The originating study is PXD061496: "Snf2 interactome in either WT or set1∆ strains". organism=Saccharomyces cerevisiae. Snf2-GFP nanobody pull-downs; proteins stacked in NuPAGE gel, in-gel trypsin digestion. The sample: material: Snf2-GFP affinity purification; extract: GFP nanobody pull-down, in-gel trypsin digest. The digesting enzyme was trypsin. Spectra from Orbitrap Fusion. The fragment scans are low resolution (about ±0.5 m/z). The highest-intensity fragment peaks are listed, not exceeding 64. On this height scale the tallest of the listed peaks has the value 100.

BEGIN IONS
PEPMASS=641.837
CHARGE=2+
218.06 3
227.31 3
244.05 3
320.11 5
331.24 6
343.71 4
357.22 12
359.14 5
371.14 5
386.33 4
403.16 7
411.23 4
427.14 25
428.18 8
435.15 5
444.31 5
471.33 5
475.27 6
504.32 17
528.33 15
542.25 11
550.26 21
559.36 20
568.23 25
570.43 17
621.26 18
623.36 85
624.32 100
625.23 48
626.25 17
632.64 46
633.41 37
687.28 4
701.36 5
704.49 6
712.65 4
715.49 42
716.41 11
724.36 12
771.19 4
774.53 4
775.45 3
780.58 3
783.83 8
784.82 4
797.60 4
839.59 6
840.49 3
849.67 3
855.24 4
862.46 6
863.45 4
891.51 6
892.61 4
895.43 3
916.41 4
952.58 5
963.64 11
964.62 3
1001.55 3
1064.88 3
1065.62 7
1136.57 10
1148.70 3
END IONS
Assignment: (fo)-YQTFGVDILAK 90%
Chemical formula: C60H91N13O18 | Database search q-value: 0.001 | Protein: SWI/SNF chromatin-remodeling complex subunit SWI1 (SWI1, P09547) | Protein positions: 1035-1045 | Organism: Saccharomyces cerevisiae | Measured neutral mass: 1281.659 Da | Residues the ladder does not order: Y1-Q2, G5-V6
What each peak is: y2 (218.06) | y3 (331.24) | y4 (444.31) | y5 (559.36) | y7 (715.49) | y8 (862.46) | y9 (963.64) | b2 (320.11) | b4 (568.23) | b6 (724.36) | b8 (952.58) | b9 (1065.62) | b10 (1136.57) | y5-NH3 (542.25) | b3-H2O (403.16) | b4-H2O (550.26) | precursor-H2O++ (632.64) | y7 M+1 (716.41) | y8 M+1 (863.45) | y9 M+1 (964.62)